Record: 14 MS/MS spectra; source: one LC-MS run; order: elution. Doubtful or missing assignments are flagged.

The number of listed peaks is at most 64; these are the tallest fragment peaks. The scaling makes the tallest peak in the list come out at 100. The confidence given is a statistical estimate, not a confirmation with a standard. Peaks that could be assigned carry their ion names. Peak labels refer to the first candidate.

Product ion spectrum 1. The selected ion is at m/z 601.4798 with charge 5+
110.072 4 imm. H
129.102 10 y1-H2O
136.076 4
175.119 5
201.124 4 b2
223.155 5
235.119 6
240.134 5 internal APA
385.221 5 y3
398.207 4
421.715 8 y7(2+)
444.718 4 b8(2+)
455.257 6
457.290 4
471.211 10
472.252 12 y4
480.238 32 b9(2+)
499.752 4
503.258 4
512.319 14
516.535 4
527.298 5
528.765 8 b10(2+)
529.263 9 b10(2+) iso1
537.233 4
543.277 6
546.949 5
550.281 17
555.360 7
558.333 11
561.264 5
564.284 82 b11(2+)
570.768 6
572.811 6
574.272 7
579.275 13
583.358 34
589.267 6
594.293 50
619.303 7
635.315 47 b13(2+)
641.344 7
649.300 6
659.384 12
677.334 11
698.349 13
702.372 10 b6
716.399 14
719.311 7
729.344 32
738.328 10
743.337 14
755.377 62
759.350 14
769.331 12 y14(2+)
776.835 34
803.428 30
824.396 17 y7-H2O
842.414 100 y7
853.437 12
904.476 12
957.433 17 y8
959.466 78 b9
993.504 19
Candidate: TVVHQHEGAPAAAPVSSSDGM[Oxidation]DPC[Carbamidomethyl]ISHTK picked at isotope +1
ID confidence: 90%

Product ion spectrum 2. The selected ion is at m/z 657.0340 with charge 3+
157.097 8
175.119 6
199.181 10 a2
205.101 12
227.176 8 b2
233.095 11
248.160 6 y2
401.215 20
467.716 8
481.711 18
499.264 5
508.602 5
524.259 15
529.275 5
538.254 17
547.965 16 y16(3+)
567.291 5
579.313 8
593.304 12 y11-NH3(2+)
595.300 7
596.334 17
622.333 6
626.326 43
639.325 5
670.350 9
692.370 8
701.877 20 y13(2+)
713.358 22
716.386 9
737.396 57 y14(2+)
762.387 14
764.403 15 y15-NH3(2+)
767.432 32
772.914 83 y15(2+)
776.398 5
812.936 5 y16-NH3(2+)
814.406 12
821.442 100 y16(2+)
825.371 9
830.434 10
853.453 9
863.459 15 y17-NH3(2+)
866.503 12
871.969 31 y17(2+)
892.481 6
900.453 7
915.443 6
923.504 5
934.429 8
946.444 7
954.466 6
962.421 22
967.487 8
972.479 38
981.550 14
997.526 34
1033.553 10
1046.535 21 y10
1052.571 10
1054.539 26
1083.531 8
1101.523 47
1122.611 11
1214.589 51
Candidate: LLTPAASLRPGAAQTC[Propionamide]VTK
ID confidence: 35%

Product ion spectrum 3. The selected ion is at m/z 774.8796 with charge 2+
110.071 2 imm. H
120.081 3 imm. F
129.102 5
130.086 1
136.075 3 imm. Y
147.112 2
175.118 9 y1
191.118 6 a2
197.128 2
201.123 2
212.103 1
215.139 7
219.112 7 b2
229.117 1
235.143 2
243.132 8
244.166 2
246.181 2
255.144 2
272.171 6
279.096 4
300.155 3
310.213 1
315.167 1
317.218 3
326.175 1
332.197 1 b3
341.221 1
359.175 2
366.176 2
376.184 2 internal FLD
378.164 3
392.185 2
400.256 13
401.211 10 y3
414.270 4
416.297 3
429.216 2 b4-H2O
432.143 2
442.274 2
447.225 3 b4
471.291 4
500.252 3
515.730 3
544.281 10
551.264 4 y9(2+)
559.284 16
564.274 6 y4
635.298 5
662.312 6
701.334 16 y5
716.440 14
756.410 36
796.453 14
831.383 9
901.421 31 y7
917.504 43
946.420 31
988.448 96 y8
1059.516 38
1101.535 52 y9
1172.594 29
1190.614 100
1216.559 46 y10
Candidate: AFLDISAEHYPER picked at isotope +1
ID confidence: 95%

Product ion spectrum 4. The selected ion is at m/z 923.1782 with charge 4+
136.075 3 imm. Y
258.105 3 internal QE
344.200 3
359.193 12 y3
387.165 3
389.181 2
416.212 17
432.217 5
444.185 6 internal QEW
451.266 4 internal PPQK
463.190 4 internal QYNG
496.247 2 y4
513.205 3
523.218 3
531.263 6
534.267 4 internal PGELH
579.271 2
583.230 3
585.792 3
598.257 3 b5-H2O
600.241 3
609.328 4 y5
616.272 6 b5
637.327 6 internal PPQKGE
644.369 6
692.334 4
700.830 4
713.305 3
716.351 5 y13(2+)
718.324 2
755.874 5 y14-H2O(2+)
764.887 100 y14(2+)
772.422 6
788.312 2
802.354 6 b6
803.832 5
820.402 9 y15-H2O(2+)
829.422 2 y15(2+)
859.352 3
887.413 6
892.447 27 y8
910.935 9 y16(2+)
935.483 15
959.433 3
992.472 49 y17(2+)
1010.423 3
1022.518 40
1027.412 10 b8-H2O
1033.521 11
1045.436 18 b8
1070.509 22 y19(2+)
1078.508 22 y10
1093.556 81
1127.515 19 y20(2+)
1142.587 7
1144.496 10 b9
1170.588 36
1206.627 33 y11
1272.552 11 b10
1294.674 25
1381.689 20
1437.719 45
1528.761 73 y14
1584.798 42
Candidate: WATQEWNEVQYNGVYYEPPQKGEPGELHPDK picked at isotope +1
ID confidence: 65%
Competing matches: WATQEWNEVQYN[Deamidated]GVYYEPPQKGEPGELHPDK (confidence 35%)
Deamidation and a 13C precursor both add about 1 Da.

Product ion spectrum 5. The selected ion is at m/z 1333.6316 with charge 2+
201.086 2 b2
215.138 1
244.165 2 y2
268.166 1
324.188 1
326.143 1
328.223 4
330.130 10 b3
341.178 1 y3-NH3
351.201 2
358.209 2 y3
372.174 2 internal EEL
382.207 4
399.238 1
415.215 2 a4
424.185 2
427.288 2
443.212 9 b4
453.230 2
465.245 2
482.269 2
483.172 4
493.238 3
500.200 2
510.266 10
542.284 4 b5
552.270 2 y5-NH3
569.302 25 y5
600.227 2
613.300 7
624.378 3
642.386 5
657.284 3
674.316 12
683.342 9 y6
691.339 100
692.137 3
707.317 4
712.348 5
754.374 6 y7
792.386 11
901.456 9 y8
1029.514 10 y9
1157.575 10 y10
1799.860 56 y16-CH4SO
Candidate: AEELVASTPDAYM[Oxidation]LQQFANPNNPK picked at isotope +2
ID confidence: 98%

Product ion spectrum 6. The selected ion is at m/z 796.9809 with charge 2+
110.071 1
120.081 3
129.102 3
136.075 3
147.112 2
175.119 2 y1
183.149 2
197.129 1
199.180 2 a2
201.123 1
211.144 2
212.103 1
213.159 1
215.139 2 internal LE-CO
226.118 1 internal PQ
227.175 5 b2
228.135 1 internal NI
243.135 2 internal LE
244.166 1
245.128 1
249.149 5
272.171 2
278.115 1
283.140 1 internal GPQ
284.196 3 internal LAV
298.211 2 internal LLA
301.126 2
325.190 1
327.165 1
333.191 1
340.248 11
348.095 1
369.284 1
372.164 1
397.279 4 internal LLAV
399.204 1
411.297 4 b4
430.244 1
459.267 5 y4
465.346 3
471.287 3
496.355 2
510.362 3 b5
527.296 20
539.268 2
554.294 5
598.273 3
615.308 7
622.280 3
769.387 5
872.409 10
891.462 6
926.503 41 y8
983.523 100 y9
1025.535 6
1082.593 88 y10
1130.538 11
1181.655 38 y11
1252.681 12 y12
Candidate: LLLAVVGPQLEGNIR picked at isotope +1
ID confidence: 99%

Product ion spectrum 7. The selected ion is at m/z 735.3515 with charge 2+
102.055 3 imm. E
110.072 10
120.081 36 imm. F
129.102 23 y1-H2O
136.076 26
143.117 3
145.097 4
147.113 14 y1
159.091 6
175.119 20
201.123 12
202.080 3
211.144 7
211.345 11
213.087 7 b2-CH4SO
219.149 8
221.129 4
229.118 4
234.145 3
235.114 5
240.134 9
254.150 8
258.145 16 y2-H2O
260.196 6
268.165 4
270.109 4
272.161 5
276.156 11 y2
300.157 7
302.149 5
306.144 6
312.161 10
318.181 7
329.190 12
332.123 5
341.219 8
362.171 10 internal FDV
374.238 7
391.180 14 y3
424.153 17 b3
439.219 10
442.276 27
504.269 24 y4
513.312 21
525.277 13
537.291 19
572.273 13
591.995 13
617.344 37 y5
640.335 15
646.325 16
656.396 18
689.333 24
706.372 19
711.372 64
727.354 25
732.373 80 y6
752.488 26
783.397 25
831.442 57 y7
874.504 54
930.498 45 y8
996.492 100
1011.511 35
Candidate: M[Oxidation]EFDVVDILDEK picked at isotope +1
ID confidence: 99%

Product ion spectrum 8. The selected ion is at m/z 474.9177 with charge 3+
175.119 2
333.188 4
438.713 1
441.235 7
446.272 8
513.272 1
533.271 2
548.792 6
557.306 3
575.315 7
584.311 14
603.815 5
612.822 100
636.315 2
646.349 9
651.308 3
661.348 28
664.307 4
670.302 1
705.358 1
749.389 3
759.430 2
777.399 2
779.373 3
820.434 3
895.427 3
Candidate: no reliable match

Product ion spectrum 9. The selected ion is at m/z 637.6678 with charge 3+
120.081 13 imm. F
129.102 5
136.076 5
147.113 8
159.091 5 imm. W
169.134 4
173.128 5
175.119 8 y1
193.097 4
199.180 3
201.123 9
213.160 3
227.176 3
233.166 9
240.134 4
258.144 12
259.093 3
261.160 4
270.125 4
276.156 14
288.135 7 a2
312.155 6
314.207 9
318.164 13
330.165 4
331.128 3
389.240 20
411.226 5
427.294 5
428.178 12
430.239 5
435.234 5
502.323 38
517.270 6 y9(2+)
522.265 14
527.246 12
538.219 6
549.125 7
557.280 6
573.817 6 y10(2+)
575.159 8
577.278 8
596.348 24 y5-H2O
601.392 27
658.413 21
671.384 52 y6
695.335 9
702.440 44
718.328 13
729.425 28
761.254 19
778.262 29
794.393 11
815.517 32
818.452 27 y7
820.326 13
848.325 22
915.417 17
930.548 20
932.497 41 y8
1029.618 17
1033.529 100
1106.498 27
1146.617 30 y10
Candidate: EWLSTFLTNFGPVKDR picked at isotope +1
ID confidence: 85%

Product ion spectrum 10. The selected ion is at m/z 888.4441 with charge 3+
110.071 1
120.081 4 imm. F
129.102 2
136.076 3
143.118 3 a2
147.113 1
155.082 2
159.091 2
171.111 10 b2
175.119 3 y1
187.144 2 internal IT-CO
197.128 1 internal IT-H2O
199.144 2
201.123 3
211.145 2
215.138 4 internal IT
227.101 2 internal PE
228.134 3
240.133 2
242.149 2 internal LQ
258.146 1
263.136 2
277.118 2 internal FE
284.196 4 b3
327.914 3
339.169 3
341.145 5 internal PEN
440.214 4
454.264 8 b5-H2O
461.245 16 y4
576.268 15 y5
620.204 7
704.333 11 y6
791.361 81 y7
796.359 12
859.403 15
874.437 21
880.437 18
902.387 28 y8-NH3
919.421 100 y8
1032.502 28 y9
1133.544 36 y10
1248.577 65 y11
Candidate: AVITSPENFETLIDTLQSQDNTAR
ID confidence: 90%

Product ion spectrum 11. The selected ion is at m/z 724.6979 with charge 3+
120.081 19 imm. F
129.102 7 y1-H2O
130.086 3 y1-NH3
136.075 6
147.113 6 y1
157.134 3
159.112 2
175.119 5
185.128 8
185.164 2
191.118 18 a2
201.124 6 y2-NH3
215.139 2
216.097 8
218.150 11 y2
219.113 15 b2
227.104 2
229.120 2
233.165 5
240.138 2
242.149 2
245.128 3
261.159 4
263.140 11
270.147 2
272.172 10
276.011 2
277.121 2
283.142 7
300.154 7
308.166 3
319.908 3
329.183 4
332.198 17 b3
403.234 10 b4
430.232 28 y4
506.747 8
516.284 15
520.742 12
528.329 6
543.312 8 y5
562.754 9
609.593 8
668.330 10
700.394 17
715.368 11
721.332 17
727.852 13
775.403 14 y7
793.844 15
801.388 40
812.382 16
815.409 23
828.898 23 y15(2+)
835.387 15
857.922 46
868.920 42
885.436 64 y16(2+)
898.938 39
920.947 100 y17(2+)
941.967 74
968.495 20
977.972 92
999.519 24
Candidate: AFLALAEASQFPITMLPDAK plus a potassium ion in place of a proton (+37.956 Da), site not determined
ID confidence: 40%

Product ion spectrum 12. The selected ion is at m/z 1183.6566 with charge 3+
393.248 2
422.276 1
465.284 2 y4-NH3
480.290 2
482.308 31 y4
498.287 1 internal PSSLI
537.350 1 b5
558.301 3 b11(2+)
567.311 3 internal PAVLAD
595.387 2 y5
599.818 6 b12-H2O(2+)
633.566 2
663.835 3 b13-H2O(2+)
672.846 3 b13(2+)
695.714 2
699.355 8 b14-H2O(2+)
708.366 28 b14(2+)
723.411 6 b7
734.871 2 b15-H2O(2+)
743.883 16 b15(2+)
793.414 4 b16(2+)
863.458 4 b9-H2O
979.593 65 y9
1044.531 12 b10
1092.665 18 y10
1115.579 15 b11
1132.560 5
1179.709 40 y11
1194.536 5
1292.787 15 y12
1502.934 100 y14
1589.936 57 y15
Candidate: RPAVLADGTYATQAAVAETASPLLSLPSSLIPPIR picked at isotope +2
ID confidence: 90%

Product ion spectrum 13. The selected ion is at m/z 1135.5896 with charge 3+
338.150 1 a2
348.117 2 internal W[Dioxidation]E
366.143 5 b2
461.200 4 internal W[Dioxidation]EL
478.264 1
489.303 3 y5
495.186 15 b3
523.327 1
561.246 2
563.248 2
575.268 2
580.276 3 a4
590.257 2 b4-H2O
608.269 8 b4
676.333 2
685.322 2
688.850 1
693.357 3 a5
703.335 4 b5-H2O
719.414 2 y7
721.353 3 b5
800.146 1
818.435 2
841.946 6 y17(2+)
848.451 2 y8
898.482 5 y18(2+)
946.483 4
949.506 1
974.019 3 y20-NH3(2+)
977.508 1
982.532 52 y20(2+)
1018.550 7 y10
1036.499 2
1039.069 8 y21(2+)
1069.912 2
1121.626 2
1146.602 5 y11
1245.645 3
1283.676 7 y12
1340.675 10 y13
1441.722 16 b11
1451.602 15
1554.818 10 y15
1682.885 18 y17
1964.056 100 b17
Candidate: FW[Dioxidation]ELLQTNTYIPALGALTGHQAVEMVTAGLK
ID confidence: 90%

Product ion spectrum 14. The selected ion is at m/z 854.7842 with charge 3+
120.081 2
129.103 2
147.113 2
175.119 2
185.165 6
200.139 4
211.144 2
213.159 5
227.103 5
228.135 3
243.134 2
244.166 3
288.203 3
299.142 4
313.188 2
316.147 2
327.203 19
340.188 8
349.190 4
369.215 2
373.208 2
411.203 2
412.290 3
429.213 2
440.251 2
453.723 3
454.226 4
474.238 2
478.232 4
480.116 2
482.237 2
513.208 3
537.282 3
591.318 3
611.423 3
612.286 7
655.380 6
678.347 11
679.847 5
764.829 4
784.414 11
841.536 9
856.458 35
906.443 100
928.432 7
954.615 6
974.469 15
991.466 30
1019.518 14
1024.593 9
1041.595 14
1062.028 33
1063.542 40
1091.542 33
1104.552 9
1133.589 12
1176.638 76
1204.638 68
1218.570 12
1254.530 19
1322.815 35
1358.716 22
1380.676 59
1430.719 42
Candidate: no reliable match

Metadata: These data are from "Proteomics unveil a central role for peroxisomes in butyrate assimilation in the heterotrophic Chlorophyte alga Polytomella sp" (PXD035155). The sample derives from Polytomella sp. SAG 198.80. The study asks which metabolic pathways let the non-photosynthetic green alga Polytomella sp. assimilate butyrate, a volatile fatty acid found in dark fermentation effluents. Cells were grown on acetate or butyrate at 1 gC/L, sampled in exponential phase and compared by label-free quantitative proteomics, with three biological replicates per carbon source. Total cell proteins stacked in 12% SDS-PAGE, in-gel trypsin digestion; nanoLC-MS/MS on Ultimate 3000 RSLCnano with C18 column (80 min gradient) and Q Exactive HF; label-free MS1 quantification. Conditions of this sample: strain: SAG 198.80; material: cells; medium: HBP medium with butyrate (1 gC/L); time: exponential growth phase. For digestion, trypsin was used. Measurements were performed with Q Exactive HF as the instrument.